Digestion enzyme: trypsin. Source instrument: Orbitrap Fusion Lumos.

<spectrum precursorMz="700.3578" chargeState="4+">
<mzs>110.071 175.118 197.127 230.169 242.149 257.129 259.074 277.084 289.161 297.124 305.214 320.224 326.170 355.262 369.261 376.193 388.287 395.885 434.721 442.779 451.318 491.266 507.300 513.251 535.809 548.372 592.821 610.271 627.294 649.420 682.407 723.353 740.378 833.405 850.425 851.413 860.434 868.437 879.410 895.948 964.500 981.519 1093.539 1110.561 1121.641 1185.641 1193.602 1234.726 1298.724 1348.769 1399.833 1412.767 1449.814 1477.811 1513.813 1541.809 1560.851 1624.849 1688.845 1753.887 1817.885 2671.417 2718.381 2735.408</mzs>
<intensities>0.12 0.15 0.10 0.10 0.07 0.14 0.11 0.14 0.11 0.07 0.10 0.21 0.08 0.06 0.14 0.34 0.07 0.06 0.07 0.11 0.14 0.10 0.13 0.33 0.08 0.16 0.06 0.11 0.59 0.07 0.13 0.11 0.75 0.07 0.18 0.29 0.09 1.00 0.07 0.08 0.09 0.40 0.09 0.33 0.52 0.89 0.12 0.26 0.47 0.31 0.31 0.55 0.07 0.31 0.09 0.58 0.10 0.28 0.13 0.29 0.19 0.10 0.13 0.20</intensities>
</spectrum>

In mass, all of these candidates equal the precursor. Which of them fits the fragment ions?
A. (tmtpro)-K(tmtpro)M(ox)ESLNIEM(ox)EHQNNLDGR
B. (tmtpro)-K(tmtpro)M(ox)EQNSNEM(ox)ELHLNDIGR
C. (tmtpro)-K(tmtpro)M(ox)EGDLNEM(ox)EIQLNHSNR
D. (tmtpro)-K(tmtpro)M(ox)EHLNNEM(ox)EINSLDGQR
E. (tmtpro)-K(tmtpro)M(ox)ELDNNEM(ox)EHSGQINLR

Chosen: C ((tmtpro)-K(tmtpro)M(ox)EGDLNEM(ox)EIQLNHSNR). b and y ions that find a matching peak: 4 for A, 4 for B, 22 for C, 4 for D and 4 for E.

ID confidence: secure
Assignments:
* 175.118 = y1
* 289.161 = y2
* 376.193 = y3
* 513.251 = y4
* 257.129 = y4++
* 627.294 = y5
* 740.378 = y6
* 868.437 = y7
* 434.721 = y7++
* 981.519 = y8
* 491.266 = y8++
* 1110.561 = y9
* 369.261 = b1++
* 442.779 = b2++
* 507.300 = b3++
* 535.809 = b4++
* 1185.641 = b5
* 1298.724 = b6
* 1412.767 = b7
* 1541.809 = b8
* 1688.845 = b9
* 1817.885 = b10
* 610.271 = y5-NH3
* 723.353 = y6-NH3
* 850.425 = y7-H2O
* 851.413 = y7-NH3
* 964.500 = y8-NH3
* 1093.539 = y9-NH3
* 1193.602 = y10-CH4SO
* 1121.641 = b5-CH4SO
* 1234.726 = b6-CH4SO
* 1348.769 = b7-CH4SO
* 1477.811 = b8-CH4SO
* 1624.849 = b9-CH4SO
* 1753.887 = b10-CH4SO
* 1513.813 = a8
* 242.149 = internal IQ
* 259.074 = internal M(ox)E-H2O
* 277.084 = internal M(ox)E
* 110.071 = imm H
* 305.214 = tag ion